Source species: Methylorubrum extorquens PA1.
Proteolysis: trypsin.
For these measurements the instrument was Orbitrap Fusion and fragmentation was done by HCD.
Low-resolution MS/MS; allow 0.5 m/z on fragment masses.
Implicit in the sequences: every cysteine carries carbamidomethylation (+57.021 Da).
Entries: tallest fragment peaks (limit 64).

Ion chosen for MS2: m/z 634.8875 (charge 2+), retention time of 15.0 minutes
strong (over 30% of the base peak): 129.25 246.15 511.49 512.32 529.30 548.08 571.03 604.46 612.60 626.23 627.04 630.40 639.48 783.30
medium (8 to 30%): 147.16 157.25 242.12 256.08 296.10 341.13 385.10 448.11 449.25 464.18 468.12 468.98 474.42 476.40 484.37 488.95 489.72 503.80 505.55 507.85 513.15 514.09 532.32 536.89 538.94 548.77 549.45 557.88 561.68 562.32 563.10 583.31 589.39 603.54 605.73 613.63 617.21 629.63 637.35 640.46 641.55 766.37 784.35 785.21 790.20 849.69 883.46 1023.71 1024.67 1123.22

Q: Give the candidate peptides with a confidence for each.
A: RIAGLKPGTEVK, 99%

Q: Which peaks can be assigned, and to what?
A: y1 at 147.16, y2 at 246.15, y4 at 476.40, y6 at 630.40, b3 at 341.13, b5 at 511.49, b6 at 639.48, b10 at 1023.71, b10²⁺ at 512.32, a1 at 129.25, a2 at 242.12, parent-H2O²⁺ at 626.23, b6+i at 640.46

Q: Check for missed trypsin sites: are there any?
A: No cut occurred after R1, so the count is 1.

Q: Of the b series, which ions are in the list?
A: b3, b5, b6 and b10.